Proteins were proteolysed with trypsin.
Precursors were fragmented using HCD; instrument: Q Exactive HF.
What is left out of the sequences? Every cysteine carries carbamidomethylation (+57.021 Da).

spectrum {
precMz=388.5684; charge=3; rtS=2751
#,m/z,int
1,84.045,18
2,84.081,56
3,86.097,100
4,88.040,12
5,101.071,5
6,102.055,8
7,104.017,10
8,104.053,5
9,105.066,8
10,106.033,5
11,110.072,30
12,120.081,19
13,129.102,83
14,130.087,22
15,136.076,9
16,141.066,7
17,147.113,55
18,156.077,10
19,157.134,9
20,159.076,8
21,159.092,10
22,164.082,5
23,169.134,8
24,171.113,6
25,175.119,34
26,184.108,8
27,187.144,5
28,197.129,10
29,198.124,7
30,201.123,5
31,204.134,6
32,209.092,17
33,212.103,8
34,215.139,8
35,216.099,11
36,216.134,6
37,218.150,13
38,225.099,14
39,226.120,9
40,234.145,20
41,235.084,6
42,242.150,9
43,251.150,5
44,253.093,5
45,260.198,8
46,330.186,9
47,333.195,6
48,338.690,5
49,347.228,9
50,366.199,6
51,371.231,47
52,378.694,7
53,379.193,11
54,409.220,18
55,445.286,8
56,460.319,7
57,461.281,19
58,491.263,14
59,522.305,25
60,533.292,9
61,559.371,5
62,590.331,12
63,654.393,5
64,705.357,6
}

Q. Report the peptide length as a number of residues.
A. Peptide length = 10 residues.

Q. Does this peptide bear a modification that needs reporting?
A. Modifications to report: none.

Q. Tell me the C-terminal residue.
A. K, lysine.

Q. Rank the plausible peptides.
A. NKPNLHILSK (almost certain, 99%)

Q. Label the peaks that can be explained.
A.
  84.081 K-NH3 immonium
  86.097 L/I immonium
  110.072 H immonium
  129.102 y1-H2O
  130.087 y1-NH3
  147.113 y1
  216.134 y2-H2O
  226.120 b2-NH3
  234.145 y2
  347.228 y3
  460.319 y4
  461.281 y8^2

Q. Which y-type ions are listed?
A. y1, y2, y3, y4 and y8.

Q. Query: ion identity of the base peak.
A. For m/z 86.097, the assignment is L/I immonium: the immonium ion of leucine or isoleucine.

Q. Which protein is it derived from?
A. Microprocessor complex subunit DGCR8 (DGCR8, Q8WYQ5), residues 725 to 734.

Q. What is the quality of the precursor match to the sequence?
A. The expected m/z is 388.5680, making the error +1.0 ppm.